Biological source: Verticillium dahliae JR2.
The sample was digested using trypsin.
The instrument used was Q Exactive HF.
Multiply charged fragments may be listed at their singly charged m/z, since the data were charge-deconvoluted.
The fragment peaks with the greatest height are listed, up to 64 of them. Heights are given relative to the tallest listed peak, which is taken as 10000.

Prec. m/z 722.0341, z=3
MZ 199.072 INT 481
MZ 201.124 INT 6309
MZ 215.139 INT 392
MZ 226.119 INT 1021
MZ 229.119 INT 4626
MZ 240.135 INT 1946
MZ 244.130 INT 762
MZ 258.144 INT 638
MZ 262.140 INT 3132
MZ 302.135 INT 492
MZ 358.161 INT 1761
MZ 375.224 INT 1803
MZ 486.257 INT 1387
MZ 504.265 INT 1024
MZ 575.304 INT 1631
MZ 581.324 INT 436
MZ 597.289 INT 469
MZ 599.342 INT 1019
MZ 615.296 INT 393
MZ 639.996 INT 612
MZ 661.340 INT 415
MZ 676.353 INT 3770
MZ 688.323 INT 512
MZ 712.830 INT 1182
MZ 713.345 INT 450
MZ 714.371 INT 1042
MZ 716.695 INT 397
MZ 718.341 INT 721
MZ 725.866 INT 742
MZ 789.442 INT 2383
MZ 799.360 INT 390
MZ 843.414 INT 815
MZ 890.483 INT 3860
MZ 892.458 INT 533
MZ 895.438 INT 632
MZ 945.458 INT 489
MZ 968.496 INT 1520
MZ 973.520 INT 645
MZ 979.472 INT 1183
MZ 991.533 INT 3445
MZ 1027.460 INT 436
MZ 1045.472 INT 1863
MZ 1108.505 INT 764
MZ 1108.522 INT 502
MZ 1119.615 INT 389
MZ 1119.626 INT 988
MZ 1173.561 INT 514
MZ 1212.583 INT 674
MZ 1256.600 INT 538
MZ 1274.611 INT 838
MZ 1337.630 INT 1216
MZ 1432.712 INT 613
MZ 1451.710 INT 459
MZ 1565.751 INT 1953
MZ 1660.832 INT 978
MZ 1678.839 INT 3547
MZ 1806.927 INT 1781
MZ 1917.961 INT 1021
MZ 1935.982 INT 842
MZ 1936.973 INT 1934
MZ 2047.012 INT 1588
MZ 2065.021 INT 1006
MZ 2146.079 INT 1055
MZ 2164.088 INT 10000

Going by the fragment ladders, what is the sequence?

With m/z 722.0341 and charge 3+, the precursor has a neutral mass of 2163.080 Da.

From a start of water plus a proton (19.018), the y ions read from the C-terminal end:
y2 262.140: +243.122 = a gap consistent with D + K, or R + S
y3 375.224: +113.084 = L/I
y4 504.265: +129.041 = E
y5 575.304: +71.039 = A
y6 676.353: +101.049 = T
y7 789.442: +113.089 = L/I
y8 890.483: +101.041 = T
y9 991.533: +101.050 = T
y10 1119.626: +128.093 = K
y 1565.751: +446.125 = a stretch that the mass alone does not identify
y 1678.839: +113.088 = L/I
y 1806.927: +128.088 = K
y 1935.982: +129.055 = E
y 2065.021: +129.039 = E
Final y -> MH+: 99.07 = V

Series: b; read from: N-terminus; start: a proton (1.007):
b2 229.119: +228.112 = a gap consistent with D + L/I, or E + V, or M + P
b3 358.161: +129.042 = E
b4 486.257: +128.096 = K
b5 599.342: +113.085 = L/I
b6 714.371: +115.029 = D
b7 843.414: +129.043 = E
b9 1045.472: +202.058 = a gap consistent with A + M, or D + S
b10 1173.561: +128.089 = K
b11 1274.611: +101.050 = T
b 1660.832: +386.221 = a stretch that the mass alone does not identify

Sequence with mass gaps: VEEKLDE<202.058>KTTLTAEL<243.122>. Leu and Ile weigh the same, so both are written L.

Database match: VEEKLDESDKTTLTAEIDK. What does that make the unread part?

202.058 Da is SD, whose residues add up to 202.059.
243.122 Da is DK, whose residues add up to 243.122.
Calculated mass 2163.079 Da; observed 2163.080 Da.

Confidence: 99%
Interpreted peaks: 201.124 -> a2; 215.139 -> int. TL; 229.119 -> b2; 240.135 -> int. EK-H2O; 244.130 -> y2-H2O; 258.144 -> int. EK; 262.140 -> y2; 302.135 -> int. TAE; 358.161 -> b3; 375.224 -> y3; 486.257 -> b4; 504.265 -> y4; 575.304 -> y5; 581.324 -> b5-H2O; 599.342 -> b5; 661.340 -> y12++; 676.353 -> y6; 688.323 -> b12++; 714.371 -> b6; 725.866 -> y13++; 789.442 -> y7; 843.414 -> b7; 890.483 -> y8; 895.438 -> b16++; 968.496 -> y17++; 973.520 -> y9-H2O; 991.533 -> y9; 1027.460 -> b9-H2O; 1045.472 -> b9; 1119.626 -> y10; 1173.561 -> b10; 1256.600 -> b11-H2O; 1274.611 -> b11; 1432.712 -> y13-H2O; 1565.751 -> y14; 1660.832 -> b15; 1678.839 -> y15; 1806.927 -> y16; 1917.961 -> y17-H2O; 1935.982 -> y17; 1936.973 -> y17 isotope; 2047.012 -> y18-H2O; 2065.021 -> y18; 2164.088 -> parent